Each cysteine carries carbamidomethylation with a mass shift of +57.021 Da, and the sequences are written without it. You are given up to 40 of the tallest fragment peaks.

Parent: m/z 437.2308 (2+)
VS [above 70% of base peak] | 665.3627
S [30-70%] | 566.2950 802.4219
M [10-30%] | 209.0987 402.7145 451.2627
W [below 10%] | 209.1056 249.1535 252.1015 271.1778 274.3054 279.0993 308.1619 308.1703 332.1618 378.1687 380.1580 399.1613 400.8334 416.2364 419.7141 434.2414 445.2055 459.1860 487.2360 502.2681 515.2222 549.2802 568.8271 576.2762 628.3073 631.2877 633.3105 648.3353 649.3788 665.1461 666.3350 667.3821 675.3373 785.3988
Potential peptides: {"AHVDYLR": "high, 99%"}
Modifications: none | Intensity explained: 73% | Cleavages seen: 4 of 6
Fragment assignments: 209.1056 -> b2, 271.1778 -> y2-NH3, 279.0993 -> int. DY, 308.1703 -> b3, 378.1687 -> int. VDY, 434.2414 -> y3-NH3, 451.2627 -> y3, 515.2222 -> int. HVDY, 566.2950 -> y4, 648.3353 -> y5-NH3, 665.3627 -> y5, 785.3988 -> y6-NH3, 802.4219 -> y6

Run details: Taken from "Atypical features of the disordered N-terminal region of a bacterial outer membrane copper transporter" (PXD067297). This one is from Caulobacter vibrioides NA1000. Conditions of this sample: strain: NA1000; medium: PYE. Digestion protease: trypsin. These spectra were measured on timsTOF Pro.